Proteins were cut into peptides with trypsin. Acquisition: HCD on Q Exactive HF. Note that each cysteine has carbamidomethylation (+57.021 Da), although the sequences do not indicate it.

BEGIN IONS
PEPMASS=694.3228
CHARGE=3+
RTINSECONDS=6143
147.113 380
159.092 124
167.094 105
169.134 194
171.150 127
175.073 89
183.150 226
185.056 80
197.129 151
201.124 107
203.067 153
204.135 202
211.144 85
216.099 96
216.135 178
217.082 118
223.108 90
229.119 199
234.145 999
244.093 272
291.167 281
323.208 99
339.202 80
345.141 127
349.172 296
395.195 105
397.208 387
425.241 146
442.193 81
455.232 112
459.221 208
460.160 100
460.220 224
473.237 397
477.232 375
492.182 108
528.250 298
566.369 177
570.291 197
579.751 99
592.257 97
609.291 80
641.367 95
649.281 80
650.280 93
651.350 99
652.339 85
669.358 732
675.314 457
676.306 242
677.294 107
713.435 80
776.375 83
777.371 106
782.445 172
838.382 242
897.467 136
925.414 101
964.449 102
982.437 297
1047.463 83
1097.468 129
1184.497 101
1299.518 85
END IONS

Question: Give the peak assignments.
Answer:
ion	m/z
y1	147.113
y2	234.145
y3	397.208
y4	528.250
y5	675.314
y6	838.382
y7	925.414
y8	982.437
y9	1097.468
y10	1184.497
y11	1299.518
b4	473.237
b5	570.291
b6	669.358
b7	782.445
b8	897.467
y2-H2O	216.135
b6-H2O	651.350
a6	641.367
int. PV-CO	169.134
int. DS-CO	175.073
int. DS-H2O	185.056
int. PV	197.129
int. LD-CO	201.124
int. DS	203.067
int. NT	216.099
int. LD	229.119
int. NTE	345.141
int. PVLD	425.241
int. NTEP	442.193

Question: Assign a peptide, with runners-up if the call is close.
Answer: KNTEPVLDSDGSYFMYSK
Estimated probability: 99%

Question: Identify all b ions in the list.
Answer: b4, b5, b6, b7 and b8.

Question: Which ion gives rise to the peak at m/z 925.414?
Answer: The peak at m/z 925.414 is the ion y7, which here means the last 7 residues (SYFMYSK), charge 1+.

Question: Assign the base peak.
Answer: Ion: y2. m/z: 234.145. Corresponds to the last 2 residues (SK), charge 1+.